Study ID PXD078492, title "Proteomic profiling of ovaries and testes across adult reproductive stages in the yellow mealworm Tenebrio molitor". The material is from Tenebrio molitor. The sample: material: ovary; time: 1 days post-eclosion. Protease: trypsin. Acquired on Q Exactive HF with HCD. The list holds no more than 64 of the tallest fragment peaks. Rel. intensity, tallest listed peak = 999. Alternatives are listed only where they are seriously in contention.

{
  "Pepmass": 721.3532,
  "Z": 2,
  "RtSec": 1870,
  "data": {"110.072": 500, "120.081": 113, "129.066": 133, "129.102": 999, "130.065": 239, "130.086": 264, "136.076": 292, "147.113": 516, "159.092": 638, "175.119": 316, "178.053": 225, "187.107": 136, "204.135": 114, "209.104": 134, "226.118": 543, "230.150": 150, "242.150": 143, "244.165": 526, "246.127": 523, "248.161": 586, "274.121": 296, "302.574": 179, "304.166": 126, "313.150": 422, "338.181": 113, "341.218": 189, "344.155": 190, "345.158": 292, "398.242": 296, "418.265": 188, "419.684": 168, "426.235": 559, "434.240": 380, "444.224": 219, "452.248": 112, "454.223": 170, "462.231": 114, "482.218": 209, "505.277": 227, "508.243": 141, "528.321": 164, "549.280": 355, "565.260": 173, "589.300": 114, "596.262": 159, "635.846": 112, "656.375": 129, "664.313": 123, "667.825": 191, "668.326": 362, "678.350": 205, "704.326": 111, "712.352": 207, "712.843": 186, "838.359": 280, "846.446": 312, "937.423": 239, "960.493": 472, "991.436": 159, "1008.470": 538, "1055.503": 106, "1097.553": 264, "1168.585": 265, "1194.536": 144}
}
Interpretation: C(+57.02)LAHNGGQVAWTK
Certainty: high
Theoretical neutral mass: 1440.6932 Da | Error: -0.9 ppm | Explained intensity: 56% | Bond coverage: 9 of 12 | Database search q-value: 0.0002 | Protein match: Transferrin-like domain-containing protein (GEV33_008718, A0A8J6LC27) | Position in protein: 526-538 | Species: Tenebrio molitor | Observed mass: 1440.692 Da | Order not fixed by the main ion series: C1-L2, G6-Q8
Ion assignments: H immonium (110.072), y1-H2O (129.102), y1-NH3 (130.086), y1 (147.113), W immonium (159.092), int. AH (209.104), y2-H2O (230.150), a2 (246.127), y2 (248.161), b2 (274.121), b3 (345.158), b8++ (419.684), y3 (434.240), a4 (454.223), b4 (482.218), y4 (505.277), y10++ (549.280), b5 (596.262), p-H2O++ (712.352), p-NH3++ (712.843), b8 (838.359), y8 (846.446), b9 (937.423), y9 (960.493), b10-NH3 (991.436), b10 (1008.470), y10 (1097.553), y11 (1168.585), b11 (1194.536)